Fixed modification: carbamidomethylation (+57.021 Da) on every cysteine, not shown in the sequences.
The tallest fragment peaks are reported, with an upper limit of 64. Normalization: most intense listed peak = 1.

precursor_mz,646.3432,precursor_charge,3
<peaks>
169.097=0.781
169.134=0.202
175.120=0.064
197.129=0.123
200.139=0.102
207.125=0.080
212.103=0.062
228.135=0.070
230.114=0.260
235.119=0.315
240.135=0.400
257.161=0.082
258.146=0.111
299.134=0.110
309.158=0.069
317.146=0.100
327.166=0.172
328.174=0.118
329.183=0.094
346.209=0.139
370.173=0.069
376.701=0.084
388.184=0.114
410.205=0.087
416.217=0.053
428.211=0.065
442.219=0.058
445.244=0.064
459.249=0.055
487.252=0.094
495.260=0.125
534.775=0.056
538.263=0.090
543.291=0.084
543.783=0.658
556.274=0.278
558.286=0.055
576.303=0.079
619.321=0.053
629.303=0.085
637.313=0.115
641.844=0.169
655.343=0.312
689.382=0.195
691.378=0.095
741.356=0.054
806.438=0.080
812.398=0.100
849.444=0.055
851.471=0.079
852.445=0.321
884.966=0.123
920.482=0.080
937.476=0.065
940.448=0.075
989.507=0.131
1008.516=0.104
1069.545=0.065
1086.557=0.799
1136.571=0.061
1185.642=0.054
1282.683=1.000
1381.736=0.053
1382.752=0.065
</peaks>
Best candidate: PAASTQVPVPHYLTEAQK, 99%
Modified residues: none
Precursor mass error: +1.2 ppm
Matched intensity: 87%
Observed mass: 1936.008 Da
Ion assignments:
<peaks>
169.097=0.781 (b2)
169.134=0.202 (int VP-CO)
175.120=0.064 (unassigned)
197.129=0.123 (int VP)
200.139=0.102 (int QV-CO)
207.125=0.080 (int PH-CO)
212.103=0.062 (int TQ-H2O)
228.135=0.070 (int QV)
230.114=0.260 (int TQ)
235.119=0.315 (int PH)
240.135=0.400 (b3)
257.161=0.082 (y2-H2O)
258.146=0.111 (y2-NH3)
299.134=0.110 (int STQ-H2O)
309.158=0.069 (b4-H2O)
317.146=0.100 (int STQ)
327.166=0.172 (b4)
328.174=0.118 (unassigned)
329.183=0.094 (y3-NH3)
346.209=0.139 (y3)
370.173=0.069 (unassigned)
376.701=0.084 (unassigned)
388.184=0.114 (int ASTQ)
410.205=0.087 (b5-H2O)
416.217=0.053 (int STQV)
428.211=0.065 (b5)
442.219=0.058 (unassigned)
445.244=0.064 (unassigned)
459.249=0.055 (unassigned)
487.252=0.094 (unassigned)
495.260=0.125 (y8²⁺)
534.775=0.056 (b11-NH3²⁺)
538.263=0.090 (b6-H2O)
543.291=0.084 (b11²⁺)
543.783=0.658 (y9²⁺)
556.274=0.278 (b6)
558.286=0.055 (y5-H2O)
576.303=0.079 (y5)
619.321=0.053 (unassigned)
629.303=0.085 (unassigned)
637.313=0.115 (unassigned)
641.844=0.169 (y11²⁺)
655.343=0.312 (b7)
689.382=0.195 (y6)
691.378=0.095 (y12²⁺)
741.356=0.054 (int PHYLTE)
806.438=0.080 (unassigned)
812.398=0.100 (unassigned)
849.444=0.055 (y15²⁺)
851.471=0.079 (b9)
852.445=0.321 (y7)
884.966=0.123 (y16²⁺)
920.482=0.080 (y17²⁺)
937.476=0.065 (unassigned)
940.448=0.075 (unassigned)
989.507=0.131 (y8)
1008.516=0.104 (unassigned)
1069.545=0.065 (y9-NH3)
1086.557=0.799 (y9)
1136.571=0.061 (unassigned)
1185.642=0.054 (y10)
1282.683=1.000 (y11)
1381.736=0.053 (y12)
1382.752=0.065 (y12 isotope)
</peaks>

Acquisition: Species listed for the study: Ramazzottius varieornatus and Hypsibius exemplaris. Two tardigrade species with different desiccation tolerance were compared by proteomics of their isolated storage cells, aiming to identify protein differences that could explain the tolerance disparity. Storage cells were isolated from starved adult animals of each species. Digestion protease: trypsin. Mass spectrometer: Orbitrap Exploris 480. Fragmentation method: HCD.